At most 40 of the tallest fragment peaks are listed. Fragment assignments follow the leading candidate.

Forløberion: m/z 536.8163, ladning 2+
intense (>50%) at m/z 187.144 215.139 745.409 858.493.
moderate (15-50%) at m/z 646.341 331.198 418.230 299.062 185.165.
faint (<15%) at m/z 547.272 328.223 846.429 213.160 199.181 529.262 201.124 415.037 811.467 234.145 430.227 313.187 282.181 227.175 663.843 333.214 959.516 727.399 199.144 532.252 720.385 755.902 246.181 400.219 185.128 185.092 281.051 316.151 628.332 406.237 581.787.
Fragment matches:
a2	187.14
b2	215.14
y7	745.41
y8	858.49
y6	646.34
y3	331.20
y4	418.23
IV-28 internal	185.17
y5	547.27
b3	328.22
IV internal	213.16
LI-28 internal	199.18
y5-18	529.26
y2	234.15
y3-18	313.19
LI internal	227.18
y7-18	727.40
VV internal	199.14
y4-18	400.22
SP internal	185.09
VES internal	316.15
y6-18	628.33
Putative IDs:
1. TLIVVESPSK - 99%
Formula: C48H85N11O16
Intensity explained: 84%
Backbone bonds with an ion: 7 of 9
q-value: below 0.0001
Protein's organism: Chlorobaculum tepidum
Precursor neutral mass: 1071.618 Da

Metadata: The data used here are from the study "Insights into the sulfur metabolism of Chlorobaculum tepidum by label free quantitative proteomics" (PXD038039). Organism: Chlorobaculum tepidum TLS. Experimental condition: material: whole cell lysate; time: 20 hours post incubation. Protease used: trypsin. The spectra were recorded with HCD fragmentation.